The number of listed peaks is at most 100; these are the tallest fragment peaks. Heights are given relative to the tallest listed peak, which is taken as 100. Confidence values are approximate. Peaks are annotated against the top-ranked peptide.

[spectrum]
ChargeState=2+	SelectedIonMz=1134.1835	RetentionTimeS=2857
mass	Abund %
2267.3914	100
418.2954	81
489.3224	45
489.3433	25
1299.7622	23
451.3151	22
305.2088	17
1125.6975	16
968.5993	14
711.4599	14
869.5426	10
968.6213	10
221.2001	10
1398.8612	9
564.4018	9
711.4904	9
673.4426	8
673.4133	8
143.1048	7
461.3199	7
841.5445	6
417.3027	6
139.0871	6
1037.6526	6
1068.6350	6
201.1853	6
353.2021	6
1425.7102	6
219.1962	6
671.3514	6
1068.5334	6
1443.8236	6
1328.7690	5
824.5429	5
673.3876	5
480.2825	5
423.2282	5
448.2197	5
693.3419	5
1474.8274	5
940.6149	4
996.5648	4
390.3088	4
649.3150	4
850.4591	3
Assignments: 390.31 [a1], 418.30 [b1], 451.32 [y1], 480.28 [internal PSPVV], 489.34 [b2], 564.40 [y2], 673.41 [b4], 711.46 [y3], 824.54 [y4], 841.54 [a6], 869.54 [b6], 940.61 [a7], 968.60 [b7], 1125.70 [y7], 1299.76 [y9], 1443.82 [b12]
Top hit: [iTRAQ8plex]-IAPSPVVSSGPFLFIK[iTRAQ8plex] - high
PTMs: an iTRAQ 8-plex tag on the N-terminus and an iTRAQ 8-plex tag on K16
Monoisotopic mass: 2266.3550 Da
Precursor error: -1.1 ppm
Share of listed intensity explained: 44%
Backbone bonds with an ion: 10 of 15
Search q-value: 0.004
Protein: Neuropilin (NRP1, A0ABI7ZQS3)
Taxon: Felis catus
Residues whose order the peaks leave open: P3-S4, P5-V6, G10-F12

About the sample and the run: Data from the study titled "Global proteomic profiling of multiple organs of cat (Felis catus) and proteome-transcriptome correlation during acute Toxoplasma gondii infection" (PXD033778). Organism: Felis catus. The sample was digested using trypsin. Spectra from TripleTOF 5600.